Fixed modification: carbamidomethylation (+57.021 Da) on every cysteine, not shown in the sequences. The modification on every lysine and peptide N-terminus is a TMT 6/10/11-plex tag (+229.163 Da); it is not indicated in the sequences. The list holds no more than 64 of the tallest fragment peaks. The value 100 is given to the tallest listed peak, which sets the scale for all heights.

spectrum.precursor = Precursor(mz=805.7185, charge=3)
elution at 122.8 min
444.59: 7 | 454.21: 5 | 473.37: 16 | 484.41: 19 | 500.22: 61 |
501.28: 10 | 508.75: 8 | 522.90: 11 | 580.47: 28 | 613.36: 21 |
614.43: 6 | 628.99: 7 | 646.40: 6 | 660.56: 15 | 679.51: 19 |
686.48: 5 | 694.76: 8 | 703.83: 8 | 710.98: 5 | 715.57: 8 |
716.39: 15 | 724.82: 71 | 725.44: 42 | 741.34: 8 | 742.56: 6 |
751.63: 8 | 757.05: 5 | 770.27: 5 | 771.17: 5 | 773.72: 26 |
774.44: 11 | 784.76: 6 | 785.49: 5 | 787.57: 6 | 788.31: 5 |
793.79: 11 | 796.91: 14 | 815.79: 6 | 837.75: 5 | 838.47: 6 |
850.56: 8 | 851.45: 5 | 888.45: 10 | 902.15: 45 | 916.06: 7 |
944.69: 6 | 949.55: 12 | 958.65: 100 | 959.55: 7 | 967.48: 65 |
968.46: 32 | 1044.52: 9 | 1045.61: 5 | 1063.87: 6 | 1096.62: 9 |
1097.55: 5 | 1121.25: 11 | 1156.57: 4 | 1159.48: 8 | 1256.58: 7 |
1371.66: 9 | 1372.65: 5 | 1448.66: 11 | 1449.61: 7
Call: SHYVGDGVDCEPEQLPLDR - firm
Precursor mass error: -1.6 ppm
Cleavages seen: 13 of 18
Neutral mass: 2414.134 Da
Order taken from the database: S1-H2, Y3-V4, G5-D6, P16-D18
Identified fragments:
500.22: y4
613.36: y5
741.34: y6
967.48: y8
484.41: y8^2+
1096.62: y9
1256.58: y10
628.99: y10^2+
1371.66: y11
686.48: y11^2+
850.56: y15^2+
454.21: b2
716.39: b4
888.45: b6
473.37: b7^2+
1044.52: b8
522.90: b8^2+
1159.48: b9
580.47: b9^2+
660.56: b10^2+
1448.66: b11
724.82: b11^2+
773.72: b12^2+
902.15: b14^2+
958.65: b15^2+
1121.25: b18^2+
949.55: y8-H2O or b15-H2O^2+
501.28: y4 isotope
614.43: y5 isotope
968.46: y8 isotope
1045.61: b8 isotope
1097.55: y9 isotope
1372.65: y11 isotope
1449.61: b11 isotope

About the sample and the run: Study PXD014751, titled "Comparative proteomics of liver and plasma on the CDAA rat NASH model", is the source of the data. The material is from Rattus norvegicus. Sample details: strain: Han Wistar (RjHan:WI); time: 12 weeks on diet; diet: CDAA and CSAA animals mixed in one TMT plex. Protein cleavage by trypsin. Note that the data were acquired on Orbitrap Fusion Lumos with CID fragmentation. Expect fragment mass errors of up to 0.5 m/z.